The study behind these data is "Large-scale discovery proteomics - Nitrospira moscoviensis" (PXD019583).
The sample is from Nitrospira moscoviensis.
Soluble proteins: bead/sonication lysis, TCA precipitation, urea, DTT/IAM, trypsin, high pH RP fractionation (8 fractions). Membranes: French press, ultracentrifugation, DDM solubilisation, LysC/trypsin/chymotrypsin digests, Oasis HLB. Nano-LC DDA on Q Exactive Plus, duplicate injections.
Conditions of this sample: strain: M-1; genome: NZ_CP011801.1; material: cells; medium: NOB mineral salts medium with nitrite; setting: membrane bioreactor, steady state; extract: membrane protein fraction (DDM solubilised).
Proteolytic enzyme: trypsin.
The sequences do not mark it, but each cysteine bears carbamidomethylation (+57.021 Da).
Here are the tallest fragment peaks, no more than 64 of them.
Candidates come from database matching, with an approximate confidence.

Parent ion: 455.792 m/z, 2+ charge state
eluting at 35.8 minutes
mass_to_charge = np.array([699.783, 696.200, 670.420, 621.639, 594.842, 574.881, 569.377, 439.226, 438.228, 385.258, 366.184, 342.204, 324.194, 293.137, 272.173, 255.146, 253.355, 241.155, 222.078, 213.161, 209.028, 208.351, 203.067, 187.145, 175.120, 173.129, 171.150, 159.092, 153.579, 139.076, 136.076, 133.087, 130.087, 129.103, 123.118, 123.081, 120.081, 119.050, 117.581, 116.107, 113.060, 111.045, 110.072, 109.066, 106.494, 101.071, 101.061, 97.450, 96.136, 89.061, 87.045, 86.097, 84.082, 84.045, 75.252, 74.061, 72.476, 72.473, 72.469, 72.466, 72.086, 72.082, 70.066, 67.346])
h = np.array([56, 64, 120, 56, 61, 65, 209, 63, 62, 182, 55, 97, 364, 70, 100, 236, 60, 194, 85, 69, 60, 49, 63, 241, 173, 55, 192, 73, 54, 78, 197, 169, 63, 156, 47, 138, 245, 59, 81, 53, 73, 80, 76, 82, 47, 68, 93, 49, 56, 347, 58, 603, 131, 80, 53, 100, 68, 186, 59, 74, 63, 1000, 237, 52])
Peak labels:
ion	m/z
y1 +R	175.12
y2 +P	272.17
y3 +L	385.26
y5 +AL	569.38
b3 +DIL	342.20
y2-NH3	255.15
b3-H2O	324.19
P immonium	70.07
L/I immonium	86.10
Call: DILALLPR
How sure: 98%
Matched intensity: 27%; Bonds covered: 4 of 7; Neutral mass: 909.569 Da; Order not shown by the fragments: D1-L3, A4-L5